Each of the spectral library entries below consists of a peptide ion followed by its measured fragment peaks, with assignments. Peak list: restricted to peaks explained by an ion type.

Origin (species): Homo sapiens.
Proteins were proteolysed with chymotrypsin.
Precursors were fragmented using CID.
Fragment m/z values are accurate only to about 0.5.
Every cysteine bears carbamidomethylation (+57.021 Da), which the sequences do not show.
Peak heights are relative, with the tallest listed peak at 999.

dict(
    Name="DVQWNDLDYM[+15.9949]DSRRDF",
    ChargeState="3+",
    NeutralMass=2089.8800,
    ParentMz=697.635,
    mz=np.array([215.15, 343.21, 529.28, 553.37, 566.38, 611.01, 620.48, 626.49, 667.32, 725.00, 782.00, 875.11, 939.20]),
    intensity=np.array([20, 53, 36, 23, 22, 60, 260, 564, 38, 70, 328, 999, 547]),
    ion=["b(2)", "b(3)", "b(4)", "y(8)++", "b(9)-H2O++", "y(9)++", "y(14)-H2O+++", "y(14)+++", "y(10)++", "y(11)++", "y(12)++", "y(13)++", "y(14)++"]
)
Reliability: 99%

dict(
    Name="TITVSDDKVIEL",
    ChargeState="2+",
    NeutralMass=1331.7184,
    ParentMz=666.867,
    mz=np.array([215.14, 243.13, 261.05, 374.23, 397.21, 502.20, 536.80, 560.30, 592.31, 601.49, 657.97, 732.38, 831.51, 860.38, 918.43, 919.50, 959.46, 960.48, 1017.54, 1072.61, 1073.55, 1118.59, 1119.62, 1201.59, 1202.66]),
    intensity=np.array([41, 230, 114, 80, 82, 47, 83, 53, 278, 990, 398, 37, 74, 42, 236, 89, 300, 94, 59, 999, 297, 330, 82, 175, 68]),
    ion=["b(2)", "y(2)-H2O", "y(2)", "y(3)", "b(4)-H2O", "b(5)", "b(10)++", "y(10)++", "b(11)-H2O++", "y(5) or b(11)++", "parent-H2O++", "b(7)", "y(7)", "b(8)", "y(8)", "y(8) M+1", "b(9)", "b(9) M+1", "y(9)", "b(10)", "b(10) M+1", "y(10)", "y(10) M+1", "b(11)", "b(11) M+1"]
)
Reliability: 99%

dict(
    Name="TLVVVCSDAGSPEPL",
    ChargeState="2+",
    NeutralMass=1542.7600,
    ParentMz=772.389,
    mz=np.array([229.21, 413.30, 455.30, 512.38, 599.29, 670.44, 672.34, 763.51, 872.43, 874.43, 945.45, 1002.46, 1032.47, 1033.57, 1071.49, 1089.51, 1090.52, 1131.47, 1315.63, 1316.61]),
    intensity=np.array([278, 181, 525, 192, 185, 266, 282, 820, 322, 289, 234, 204, 604, 202, 178, 999, 215, 366, 801, 264]),
    ion=["y(2)", "b(4)", "y(4)", "b(5)", "y(6)", "y(7)", "b(6)", "parent-H2O++", "y(9)", "b(8)", "b(9)", "b(10)", "y(10)", "y(10) M+1", "b(11)-H2O", "b(11)", "b(11) M+1", "y(11)", "b(13)", "b(13) M+1"]
)
Reliability: 99%

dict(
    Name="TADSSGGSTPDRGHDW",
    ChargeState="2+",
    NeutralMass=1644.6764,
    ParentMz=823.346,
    mz=np.array([555.21, 663.99, 670.24, 679.88, 721.40, 737.40, 768.28, 814.20, 882.43, 983.40, 1184.49]),
    intensity=np.array([255, 278, 345, 318, 814, 220, 183, 999, 504, 195, 202]),
    ion=["y(10)-H2O++", "b(14)++", "y(5)", "y(13)++", "b(15)++", "y(14)++", "y(6)-NH3", "parent-H2O++", "y(7)", "y(8)", "y(11)"]
)
Reliability: 99%